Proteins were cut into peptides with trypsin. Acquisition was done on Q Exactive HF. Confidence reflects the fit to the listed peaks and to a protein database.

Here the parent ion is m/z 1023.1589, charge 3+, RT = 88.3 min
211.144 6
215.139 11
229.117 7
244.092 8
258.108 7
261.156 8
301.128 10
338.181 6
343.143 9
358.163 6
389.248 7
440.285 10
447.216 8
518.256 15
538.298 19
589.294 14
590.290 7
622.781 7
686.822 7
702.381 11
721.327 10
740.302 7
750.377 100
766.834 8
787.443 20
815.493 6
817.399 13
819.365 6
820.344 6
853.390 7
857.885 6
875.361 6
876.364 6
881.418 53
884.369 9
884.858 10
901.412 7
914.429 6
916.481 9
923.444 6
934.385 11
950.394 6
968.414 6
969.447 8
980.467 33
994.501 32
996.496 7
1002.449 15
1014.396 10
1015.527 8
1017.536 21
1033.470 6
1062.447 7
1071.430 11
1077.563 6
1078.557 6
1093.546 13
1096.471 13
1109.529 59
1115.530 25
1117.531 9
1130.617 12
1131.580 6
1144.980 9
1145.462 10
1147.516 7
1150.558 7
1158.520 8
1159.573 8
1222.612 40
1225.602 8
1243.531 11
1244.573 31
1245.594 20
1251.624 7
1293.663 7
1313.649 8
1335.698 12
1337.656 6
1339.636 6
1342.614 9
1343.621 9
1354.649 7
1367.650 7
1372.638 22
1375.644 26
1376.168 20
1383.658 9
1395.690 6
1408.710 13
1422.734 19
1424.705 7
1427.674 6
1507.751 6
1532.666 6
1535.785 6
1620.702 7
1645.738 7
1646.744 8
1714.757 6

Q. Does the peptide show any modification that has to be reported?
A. Yes. The peptide carries the following: carbamidomethylation on C13.

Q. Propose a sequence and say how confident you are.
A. TIDEFTHSALEQC[Carbamidomethyl]LSLLDLMPDTVYR
Posterior probability: 99%

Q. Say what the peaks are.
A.
mz,ion
750.377,y6
1109.529,y9
881.418,y7
1222.612,y10
994.501,y8
1244.573,b11
1115.530,b10
1372.638,b12
1422.734,y12
538.298,y4
1002.449,b9
1335.698,y11
215.139,b2
766.834,b13++
1646.744,b14 M+1
258.108,int. EQ
229.117,int. ID
1150.558,b20-H2O++
686.822,b12++
1645.738,b14
857.885,b15-H2O++
923.444,b16++
914.429,b16-H2O++
1532.666,b13
338.181,y2
1714.757,b15-H2O
358.163,int. IDE

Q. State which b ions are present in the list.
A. b2, b9, b10, b11, b12, b13, b14 and b16.

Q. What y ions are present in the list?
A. y2, y4, y6, y7, y8, y9, y10, y11 and y12.